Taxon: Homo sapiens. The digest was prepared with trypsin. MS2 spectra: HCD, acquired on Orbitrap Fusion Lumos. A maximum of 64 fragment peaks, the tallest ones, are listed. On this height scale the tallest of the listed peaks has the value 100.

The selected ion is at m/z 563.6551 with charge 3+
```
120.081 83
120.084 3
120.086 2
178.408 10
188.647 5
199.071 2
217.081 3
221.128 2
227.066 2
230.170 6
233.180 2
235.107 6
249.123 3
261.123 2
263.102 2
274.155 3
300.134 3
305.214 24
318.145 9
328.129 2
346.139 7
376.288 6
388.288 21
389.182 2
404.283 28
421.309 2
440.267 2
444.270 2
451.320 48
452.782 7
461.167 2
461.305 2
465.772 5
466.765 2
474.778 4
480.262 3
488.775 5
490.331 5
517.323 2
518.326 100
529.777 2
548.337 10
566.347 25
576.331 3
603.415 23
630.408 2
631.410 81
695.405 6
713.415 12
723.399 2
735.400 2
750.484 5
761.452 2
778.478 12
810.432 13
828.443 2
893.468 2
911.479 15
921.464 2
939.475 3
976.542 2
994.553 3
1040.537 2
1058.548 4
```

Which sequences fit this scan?
[TMTpro]-VPFNVDFDK[TMTpro] (secure, 99%)

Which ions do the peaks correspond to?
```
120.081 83 immonium F
120.084 3 none
120.086 2 none
178.408 10 none
188.647 5 none
199.071 2 none
217.081 3 none
221.128 2 none
227.066 2 none
230.170 6 none
233.180 2 none
235.107 6 none
249.123 3 none
261.123 2 none
263.102 2 none
274.155 3 none
300.134 3 none
305.214 24 intact tag
318.145 9 none
328.129 2 none
346.139 7 none
376.288 6 a1
388.288 21 none
389.182 2 none
404.283 28 b1
421.309 2 none
440.267 2 none
444.270 2 none
451.320 48 y1
452.782 7 none
461.167 2 none
461.305 2 none
465.772 5 none
466.765 2 none
474.778 4 none
480.262 3 none
488.775 5 none
490.331 5 none
517.323 2 none
518.326 100 none
529.777 2 none
548.337 10 y2-H2O
566.347 25 y2
576.331 3 none
603.415 23 none
630.408 2 none
631.410 81 none
695.405 6 y3-H2O
713.415 12 y3
723.399 2 none
735.400 2 none
750.484 5 none
761.452 2 none
778.478 12 none
810.432 13 y4-H2O
828.443 2 y4
893.468 2 none
911.479 15 none
921.464 2 none
939.475 3 none
976.542 2 b6
994.553 3 none
1040.537 2 none
1058.548 4 none
```

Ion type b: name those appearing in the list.
b1 and b6.

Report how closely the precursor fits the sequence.
Since the calculated m/z is 563.6550, the error works out to +0.2 ppm.

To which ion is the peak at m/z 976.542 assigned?
At m/z 976.542 the ion is b6, which denotes the first 6 residues (VPFNVD), charge 1+.